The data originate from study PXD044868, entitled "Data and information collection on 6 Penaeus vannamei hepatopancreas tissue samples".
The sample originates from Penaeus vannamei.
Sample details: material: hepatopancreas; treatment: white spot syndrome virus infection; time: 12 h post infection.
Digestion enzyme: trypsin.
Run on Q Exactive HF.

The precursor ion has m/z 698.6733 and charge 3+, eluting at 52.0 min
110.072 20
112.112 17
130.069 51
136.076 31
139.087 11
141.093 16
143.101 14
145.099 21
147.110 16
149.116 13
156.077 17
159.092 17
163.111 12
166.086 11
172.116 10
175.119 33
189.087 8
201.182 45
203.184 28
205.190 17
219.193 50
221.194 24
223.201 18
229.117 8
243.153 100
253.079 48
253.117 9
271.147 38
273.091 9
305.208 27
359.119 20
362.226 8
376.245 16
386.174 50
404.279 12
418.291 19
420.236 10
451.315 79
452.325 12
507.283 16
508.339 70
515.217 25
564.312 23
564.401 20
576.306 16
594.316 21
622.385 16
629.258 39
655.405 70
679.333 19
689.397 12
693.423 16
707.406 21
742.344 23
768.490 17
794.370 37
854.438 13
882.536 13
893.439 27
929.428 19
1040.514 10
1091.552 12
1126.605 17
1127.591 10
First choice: (+304.21)-AMSIM(+15.99)NSFVNDIFER
Confidence in the match: 0.90
Other candidates: none close
Monoisotopic mass: 2093.0229 Da | Mass error: -11.8 ppm | Bonds covered: 8 of 14 | Neutral mass: 2092.998 Da
Fragment assignments:
- y1, 175.119
- cleaved tag, 305.208
- b1, 376.245
- b2, 507.283
- y4, 564.312
- b3-H2O, 576.306
- b3, 594.316
- y5, 679.333
- b4-H2O, 689.397
- b4, 707.406
- y12-NH3^2+, 742.344
- y13^2+, 794.370
- b5, 854.438